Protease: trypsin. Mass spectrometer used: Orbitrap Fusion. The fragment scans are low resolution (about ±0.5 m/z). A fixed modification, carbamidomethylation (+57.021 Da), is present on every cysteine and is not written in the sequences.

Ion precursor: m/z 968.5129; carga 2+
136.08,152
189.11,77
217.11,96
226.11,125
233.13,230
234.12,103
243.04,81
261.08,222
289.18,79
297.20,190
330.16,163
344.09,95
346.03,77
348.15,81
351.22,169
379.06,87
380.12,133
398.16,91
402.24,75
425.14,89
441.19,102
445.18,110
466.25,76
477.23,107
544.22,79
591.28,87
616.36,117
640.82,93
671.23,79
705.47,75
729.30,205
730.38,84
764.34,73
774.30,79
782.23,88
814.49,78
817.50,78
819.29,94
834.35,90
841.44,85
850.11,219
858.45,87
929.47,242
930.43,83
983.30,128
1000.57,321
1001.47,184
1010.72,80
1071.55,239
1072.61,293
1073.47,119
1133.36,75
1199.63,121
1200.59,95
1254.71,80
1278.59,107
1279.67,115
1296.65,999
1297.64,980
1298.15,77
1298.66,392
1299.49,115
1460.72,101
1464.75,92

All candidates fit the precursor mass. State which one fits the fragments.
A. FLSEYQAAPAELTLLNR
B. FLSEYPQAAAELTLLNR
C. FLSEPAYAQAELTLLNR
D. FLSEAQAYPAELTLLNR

Which one? B, FLSEYPQAAAELTLLNR.

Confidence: 0.99
Assigned peaks: [(136.08, "imm. Y"), (233.13, "a_2"), (243.04, "b_2-H2O"), (261.08, "b_2"), (289.18, "y_2"), (330.16, "b_3-H2O"), (348.15, "b_3"), (402.24, "y_3"), (477.23, "b_4"), (591.28, "y_11-H2O++"), (616.36, "y_5"), (729.30, "y_6"), (841.44, "y_7-NH3"), (858.45, "y_7"), (929.47, "y_8"), (930.43, "y_8 iso1"), (1000.57, "y_9"), (1001.47, "y_9 iso1"), (1071.55, "y_10"), (1199.63, "y_11"), (1200.59, "y_11 iso1"), (1279.67, "y_12-NH3"), (1296.65, "y_12"), (1297.64, "y_12 iso1")]